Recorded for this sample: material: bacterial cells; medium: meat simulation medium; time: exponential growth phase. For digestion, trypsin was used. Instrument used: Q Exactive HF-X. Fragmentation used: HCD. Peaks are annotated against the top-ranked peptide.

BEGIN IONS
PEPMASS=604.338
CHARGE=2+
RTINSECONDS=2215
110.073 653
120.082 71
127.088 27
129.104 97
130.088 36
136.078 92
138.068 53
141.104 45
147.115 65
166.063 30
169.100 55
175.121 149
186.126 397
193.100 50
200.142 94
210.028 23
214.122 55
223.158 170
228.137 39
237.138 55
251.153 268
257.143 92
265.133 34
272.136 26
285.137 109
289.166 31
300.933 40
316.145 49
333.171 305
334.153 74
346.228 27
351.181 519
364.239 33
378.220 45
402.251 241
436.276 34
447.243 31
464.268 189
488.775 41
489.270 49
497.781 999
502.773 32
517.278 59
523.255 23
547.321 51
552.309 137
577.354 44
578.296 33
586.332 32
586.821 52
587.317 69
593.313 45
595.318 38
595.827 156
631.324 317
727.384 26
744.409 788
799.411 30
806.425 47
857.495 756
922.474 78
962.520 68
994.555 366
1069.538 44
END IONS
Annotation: 110.073 = immonium H; 175.121 = y1; 186.126 = a2; 200.142 = internal IN-CO; 214.122 = b2; 223.158 = internal HL-CO; 228.137 = internal IN; 237.138 = internal VH; 251.153 = internal HL; 272.136 = y2-NH3; 289.166 = y2; 333.171 = b3-H2O; 334.153 = b3-NH3; 351.181 = b3; 364.239 = internal HLI; 402.251 = y3; 436.276 = a4; 447.243 = b4-NH3; 464.268 = b4; 488.775 = y8-H2O^2; 489.270 = y8-NH3^2; 497.781 = y8^2; 517.278 = y4; 547.321 = y9^2; 577.354 = b5; 595.827 = p-NH3^2; 631.324 = y5; 727.384 = y6-NH3; 744.409 = y6; 806.425 = b7; 857.495 = y7; 994.555 = y8
Shortlist:
- NVHLINDINR, very high, 99%
Mods: none; Molecular formula: C51H86N18O16; Theoretical neutral mass: 1206.6469 Da; Intensity explained: 80%; Bonds covered: 9 of 9; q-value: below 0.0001; Observed mass: 1206.661 Da; Order not shown by the fragments: none